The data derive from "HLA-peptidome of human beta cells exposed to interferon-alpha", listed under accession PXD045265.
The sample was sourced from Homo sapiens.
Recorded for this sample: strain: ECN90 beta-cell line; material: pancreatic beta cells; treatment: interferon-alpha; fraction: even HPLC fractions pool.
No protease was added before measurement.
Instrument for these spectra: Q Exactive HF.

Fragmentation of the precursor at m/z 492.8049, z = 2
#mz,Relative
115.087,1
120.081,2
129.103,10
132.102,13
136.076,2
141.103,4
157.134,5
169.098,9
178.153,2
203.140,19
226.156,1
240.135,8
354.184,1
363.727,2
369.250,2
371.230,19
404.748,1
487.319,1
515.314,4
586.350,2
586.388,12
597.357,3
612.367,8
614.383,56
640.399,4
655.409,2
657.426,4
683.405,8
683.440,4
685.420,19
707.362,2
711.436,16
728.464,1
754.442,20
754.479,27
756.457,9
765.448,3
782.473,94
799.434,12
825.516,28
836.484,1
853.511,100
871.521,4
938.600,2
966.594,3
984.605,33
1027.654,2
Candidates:
* KRMVVPAAL	confident, 99%
Calculated monoisotopic mass: 983.5950 Da; Precursor mass error: +0.2 ppm; Matched intensity: 78%; Bond coverage: 5 of 8; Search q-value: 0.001; Residues whose order the peaks leave open: K1-V4
Peak labels: 132.10 is y1, 203.14 is y2, 371.23 is y4, 515.31 is b4, 614.38 is b5, 711.44 is b6, 782.47 is b7, 853.51 is b8, 597.36 is b5-17, 765.45 is b7-17, 836.48 is b8-17, 487.32 is a4, 586.39 is a5, 683.44 is a6, 754.48 is a7, 825.52 is a8, 984.61 is prec, 141.10 is PA-28 internal, 169.10 is PA internal, 240.14 is PAA internal